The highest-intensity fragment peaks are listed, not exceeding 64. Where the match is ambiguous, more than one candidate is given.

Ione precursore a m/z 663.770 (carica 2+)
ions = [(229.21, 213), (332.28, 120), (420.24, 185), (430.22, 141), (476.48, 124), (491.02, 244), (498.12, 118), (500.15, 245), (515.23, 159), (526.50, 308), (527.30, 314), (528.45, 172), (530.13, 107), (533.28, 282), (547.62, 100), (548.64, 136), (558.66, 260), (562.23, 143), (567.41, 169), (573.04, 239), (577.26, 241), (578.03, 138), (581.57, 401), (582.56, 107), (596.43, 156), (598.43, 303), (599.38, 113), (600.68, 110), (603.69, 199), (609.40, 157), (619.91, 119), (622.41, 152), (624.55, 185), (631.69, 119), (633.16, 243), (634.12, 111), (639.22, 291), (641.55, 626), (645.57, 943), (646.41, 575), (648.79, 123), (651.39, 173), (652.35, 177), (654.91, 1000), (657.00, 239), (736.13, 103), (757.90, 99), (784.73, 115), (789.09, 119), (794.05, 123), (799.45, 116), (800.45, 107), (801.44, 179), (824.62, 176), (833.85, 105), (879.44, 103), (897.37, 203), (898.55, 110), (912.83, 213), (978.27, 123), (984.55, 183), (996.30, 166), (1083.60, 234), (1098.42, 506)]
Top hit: SGVSSC[Carbamidomethyl]M[Oxidation]GDSGGPL, probability 90%
Mods: carbamidomethylation on C6 and oxidation on M7
Formula: C50H83N15O23S2
Cleavages seen: 5 of 13
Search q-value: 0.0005
Neutral mass: 1325.525 Da
Order taken from the database: S1-V3, S5-D9, P13-L14
Fragment assignments: 229.21 y2, 430.22 y5, 527.30 y6-H2O, 654.91 parent-H2O++, 879.44 b9-H2O, 897.37 b9, 898.55 b9 isotope, 984.55 b10, 996.30 y10, 1083.60 y11, 1098.42 b12

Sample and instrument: The sample was prepared from Homo sapiens. Sample details: method: Orbitrap Fusion Lumos, chymotrypsin digest, CID. Enzyme used for proteolysis: chymotrypsin. Dissociation method: CID. Fragment masses are of low resolution, good to about 0.5 m/z.